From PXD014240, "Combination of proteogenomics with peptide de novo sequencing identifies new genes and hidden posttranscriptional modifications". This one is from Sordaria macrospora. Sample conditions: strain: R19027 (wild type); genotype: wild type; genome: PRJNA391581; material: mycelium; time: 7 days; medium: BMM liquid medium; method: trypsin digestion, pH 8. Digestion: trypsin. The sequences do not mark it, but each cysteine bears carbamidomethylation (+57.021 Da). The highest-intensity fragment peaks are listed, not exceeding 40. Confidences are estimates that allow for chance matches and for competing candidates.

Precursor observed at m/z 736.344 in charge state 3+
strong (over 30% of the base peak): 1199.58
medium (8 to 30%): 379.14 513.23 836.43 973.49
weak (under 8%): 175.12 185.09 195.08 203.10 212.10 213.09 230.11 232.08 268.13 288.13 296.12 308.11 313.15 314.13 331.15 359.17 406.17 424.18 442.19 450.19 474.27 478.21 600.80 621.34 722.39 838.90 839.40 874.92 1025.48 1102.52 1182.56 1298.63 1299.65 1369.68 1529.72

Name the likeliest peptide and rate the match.
- ETTQAFCAVPEHNTFLADR: 99%

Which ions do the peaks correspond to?
175.12: y1
203.10: a2
212.10: int. TQ-H2O
213.09: b2-H2O
230.11: int. TQ
232.08: int. CA
308.11: int. FC
314.13: b3-H2O
379.14: int. AFC
442.19: b4-H2O
474.27: y4
478.21: int. PEHN
513.23: b5-H2O
621.34: y5
722.39: y6
836.43: y7
838.90: y14++
973.49: y8
1102.52: y9
1182.56: y10-NH3
1199.58: y10
1298.63: y11
1369.68: y12
1529.72: y13

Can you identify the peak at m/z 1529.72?
You are looking at y13 at m/z 1529.72, which corresponds to the last 13 residues (CAVPEHNTFLADR), charge 1+.